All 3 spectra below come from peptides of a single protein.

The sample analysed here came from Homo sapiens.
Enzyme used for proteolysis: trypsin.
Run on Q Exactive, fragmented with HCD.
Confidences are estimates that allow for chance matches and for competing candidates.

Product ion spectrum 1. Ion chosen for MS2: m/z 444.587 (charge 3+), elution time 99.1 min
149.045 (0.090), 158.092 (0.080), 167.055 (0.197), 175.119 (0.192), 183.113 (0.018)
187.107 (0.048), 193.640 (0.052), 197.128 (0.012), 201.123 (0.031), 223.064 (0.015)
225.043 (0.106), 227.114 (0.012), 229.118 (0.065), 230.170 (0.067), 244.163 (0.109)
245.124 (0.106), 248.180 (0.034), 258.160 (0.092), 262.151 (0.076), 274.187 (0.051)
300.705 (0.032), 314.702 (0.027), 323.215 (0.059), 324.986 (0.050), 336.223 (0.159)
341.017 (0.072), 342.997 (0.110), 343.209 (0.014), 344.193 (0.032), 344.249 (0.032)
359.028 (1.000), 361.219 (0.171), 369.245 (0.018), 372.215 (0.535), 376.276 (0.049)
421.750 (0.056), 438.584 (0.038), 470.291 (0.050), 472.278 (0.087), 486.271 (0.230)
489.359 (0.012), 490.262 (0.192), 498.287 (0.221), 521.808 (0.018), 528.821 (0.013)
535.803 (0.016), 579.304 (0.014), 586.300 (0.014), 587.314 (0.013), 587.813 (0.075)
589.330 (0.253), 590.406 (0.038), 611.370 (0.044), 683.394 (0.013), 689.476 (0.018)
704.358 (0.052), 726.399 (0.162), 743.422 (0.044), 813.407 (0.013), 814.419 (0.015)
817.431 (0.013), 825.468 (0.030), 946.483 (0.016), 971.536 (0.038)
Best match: [TMT6plex]-RELDVEVSR
Match confidence: confident
Runners-up: none
Annotated peaks: y1-NH3 (158.092); y1 (175.119); internal VS (187.107); b1++ (193.640); internal LD-CO (201.123); internal LD (229.118); cleaved tag (230.170); y2-NH3 (245.124); b2++ (258.160); y2 (262.151); b3++ (314.702); y3-H2O (343.209); y3-NH3 (344.193); y3 (361.219); b4++ (372.215); b5++ (421.750); precursor-H2O+++ (438.584); b6++ (486.271); y4 (490.262); b2-NH3 (498.287); b7++ (535.803); y5 (589.330); b3-NH3 (611.370); y6 (704.358); b4-NH3 (726.399); b4 (743.422); b5-NH3 (825.468); y8 (946.483); b6 (971.536)

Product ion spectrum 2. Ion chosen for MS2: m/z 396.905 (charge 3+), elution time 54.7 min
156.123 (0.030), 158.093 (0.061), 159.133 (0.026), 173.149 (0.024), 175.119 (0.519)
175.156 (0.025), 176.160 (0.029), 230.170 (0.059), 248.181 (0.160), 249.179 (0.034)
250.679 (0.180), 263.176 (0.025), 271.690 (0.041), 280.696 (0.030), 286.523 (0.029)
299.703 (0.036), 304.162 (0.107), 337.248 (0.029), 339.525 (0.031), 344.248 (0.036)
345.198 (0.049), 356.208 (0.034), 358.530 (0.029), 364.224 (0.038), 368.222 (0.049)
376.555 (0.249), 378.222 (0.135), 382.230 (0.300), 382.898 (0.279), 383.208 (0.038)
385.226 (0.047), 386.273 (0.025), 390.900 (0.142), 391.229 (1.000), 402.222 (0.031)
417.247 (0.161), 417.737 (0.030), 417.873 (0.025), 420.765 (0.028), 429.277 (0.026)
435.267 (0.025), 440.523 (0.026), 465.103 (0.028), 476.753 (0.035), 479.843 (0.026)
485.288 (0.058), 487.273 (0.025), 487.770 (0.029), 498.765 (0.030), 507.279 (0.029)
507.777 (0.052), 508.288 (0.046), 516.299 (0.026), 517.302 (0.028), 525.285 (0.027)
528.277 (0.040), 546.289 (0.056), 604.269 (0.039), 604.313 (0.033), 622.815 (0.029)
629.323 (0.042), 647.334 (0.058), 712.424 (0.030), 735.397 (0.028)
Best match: [TMT6plex]-RRTELER
Match confidence: confident
Runners-up: none
Annotated peaks: y1-NH3 (158.093); y1 (175.119); cleaved tag (230.170); b2-NH3++ (263.176); b2++ (271.690); y2 (304.162); b4-NH3++ (378.222); b1 (386.273); precursor-H2O+++ (390.900); precursor-NH3+++ (391.229); y6++ (402.222); y3 (417.247); y4-H2O (528.277); y4 (546.289); y5-H2O (629.323); y5 (647.334)

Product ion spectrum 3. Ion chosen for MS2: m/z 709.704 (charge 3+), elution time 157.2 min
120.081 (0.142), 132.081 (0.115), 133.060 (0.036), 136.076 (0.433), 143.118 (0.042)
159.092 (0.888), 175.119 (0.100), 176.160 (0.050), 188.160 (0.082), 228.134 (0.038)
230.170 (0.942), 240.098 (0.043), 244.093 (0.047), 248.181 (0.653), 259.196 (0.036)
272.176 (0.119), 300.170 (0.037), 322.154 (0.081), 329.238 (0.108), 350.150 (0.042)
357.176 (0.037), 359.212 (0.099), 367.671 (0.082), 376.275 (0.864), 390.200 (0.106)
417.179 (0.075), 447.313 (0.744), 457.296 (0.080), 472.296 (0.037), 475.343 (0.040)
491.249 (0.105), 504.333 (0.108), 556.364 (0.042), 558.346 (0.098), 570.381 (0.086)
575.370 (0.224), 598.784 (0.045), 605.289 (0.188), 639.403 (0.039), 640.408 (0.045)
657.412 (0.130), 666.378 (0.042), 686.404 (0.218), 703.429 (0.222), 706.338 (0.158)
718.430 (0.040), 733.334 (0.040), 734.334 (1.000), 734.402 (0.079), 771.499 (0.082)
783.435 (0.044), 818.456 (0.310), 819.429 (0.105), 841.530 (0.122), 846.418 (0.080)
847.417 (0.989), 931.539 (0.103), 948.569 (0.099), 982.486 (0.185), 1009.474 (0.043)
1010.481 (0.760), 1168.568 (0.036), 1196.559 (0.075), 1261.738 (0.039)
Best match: [TMT6plex]-C[Carbamidomethyl]TNELYWLDQQAK[TMT6plex]
Match confidence: confident
Runners-up: none
Annotated peaks: immonium Y (136.076); immonium W (159.092); cleaved tag (230.170); internal NE (244.093); internal WL-CO (272.176); internal WL (300.170); internal YW-CO (322.154); internal YW (350.150); internal NEL (357.176); y1 (376.275); b1 (390.200); y2 (447.313); b2 (491.249); y3-NH3 (558.346); y3 (575.370); b3 (605.289); y4-NH3 (686.404); y4 (703.429); a4 (706.338); b4 (734.334); y5 (818.456); b5 (847.417); y6 (931.539); a6 (982.486); b6 (1010.481); a7 (1168.568); b7 (1196.559)

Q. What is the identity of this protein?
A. Periplakin (PPL, O60437).